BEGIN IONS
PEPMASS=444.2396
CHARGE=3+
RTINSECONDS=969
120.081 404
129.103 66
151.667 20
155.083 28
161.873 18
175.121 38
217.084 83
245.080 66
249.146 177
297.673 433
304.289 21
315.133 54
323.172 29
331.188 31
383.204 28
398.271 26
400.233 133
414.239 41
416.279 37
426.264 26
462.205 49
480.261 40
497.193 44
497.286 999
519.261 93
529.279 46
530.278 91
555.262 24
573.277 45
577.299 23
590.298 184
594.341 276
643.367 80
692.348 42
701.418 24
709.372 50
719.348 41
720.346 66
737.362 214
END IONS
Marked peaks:
ion	m/z
imm(F)	120.081
internal-PG	155.083
y(1)	175.121
y(5)²⁺	249.146
y(6)²⁺	297.673
internal-NEA	315.133
internal-PGPA	323.172
y(4)-NH3	383.204
y(4)	400.233
internal-FNEA	462.205
y(5)-NH3	480.261
y(5)	497.286
b(4)	519.261
b(5)	590.298
y(6)	594.341
a(6)	709.372
b(6)-NH3	720.346
b(6)	737.362
Peptide: KFNEAFPPGPAR, 0.99
Theoretical neutral mass: 1329.6830 Da
Precursor error: +10.5 ppm
Explained intensity: 79%
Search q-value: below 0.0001
Order taken from the database: K1-E4, G9-A11

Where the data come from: Sample conditions: material: cells; genotype: wild type; treatment: electron donor: ethanol; dose: 20 mM; medium: sulfate basal medium with cobalt and vitamin B12; time: mid-exponential phase. Cleaved with trypsin. MS/MS on Orbitrap Exploris 480, fragmentation by HCD.